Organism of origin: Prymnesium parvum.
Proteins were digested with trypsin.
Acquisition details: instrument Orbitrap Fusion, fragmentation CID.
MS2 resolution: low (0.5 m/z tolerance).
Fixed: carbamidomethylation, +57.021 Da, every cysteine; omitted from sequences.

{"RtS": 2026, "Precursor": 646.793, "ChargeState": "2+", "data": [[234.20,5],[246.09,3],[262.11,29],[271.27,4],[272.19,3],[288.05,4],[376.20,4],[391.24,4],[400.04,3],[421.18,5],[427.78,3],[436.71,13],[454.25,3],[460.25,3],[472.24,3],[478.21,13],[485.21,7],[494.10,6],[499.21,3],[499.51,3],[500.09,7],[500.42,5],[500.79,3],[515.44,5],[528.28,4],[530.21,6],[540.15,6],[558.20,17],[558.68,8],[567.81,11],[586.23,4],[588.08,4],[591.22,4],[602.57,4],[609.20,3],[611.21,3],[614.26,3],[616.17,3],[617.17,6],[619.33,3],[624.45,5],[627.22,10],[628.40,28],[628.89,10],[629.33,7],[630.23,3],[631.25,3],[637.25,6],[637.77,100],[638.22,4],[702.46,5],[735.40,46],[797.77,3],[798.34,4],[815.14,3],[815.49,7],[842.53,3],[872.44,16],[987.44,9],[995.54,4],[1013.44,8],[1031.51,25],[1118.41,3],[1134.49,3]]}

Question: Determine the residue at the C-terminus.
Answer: R (arginine).

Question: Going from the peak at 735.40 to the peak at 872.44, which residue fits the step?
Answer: The difference is 137.04, which corresponds to histidine (H), residue mass 137.06.

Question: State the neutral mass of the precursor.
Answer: The m/z less the proton mass (1.00728), all multiplied by 2, is 1291.571 Da.

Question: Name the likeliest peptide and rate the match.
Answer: GTFDHSGLSESR, near certain, 99%

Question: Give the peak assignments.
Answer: 262.11 [y2]; 391.24 [y3]; 478.21 [y4]; 735.40 [y7]; 872.44 [y8]; 436.71 [y8^2]; 987.44 [y9]; 1134.49 [y10]; 567.81 [y10^2]; 421.18 [b4]; 558.20 [b5]; 815.49 [b8]; 1031.51 [b10]; 1118.41 [b11]; 460.25 [y4-18]; 540.15 [b5-18]; 627.22 [b6-18]; 1013.44 [b10-18]; 530.21 [a5]; 637.77 [precursor-18^2]

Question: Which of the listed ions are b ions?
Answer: b4, b5, b8, b10 and b11.

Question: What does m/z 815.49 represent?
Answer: Identity of m/z 815.49: b8 - the first 8 residues (GTFDHSGL), charge 1+.

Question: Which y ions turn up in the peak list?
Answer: y2, y3, y4, y7, y8, y9 and y10.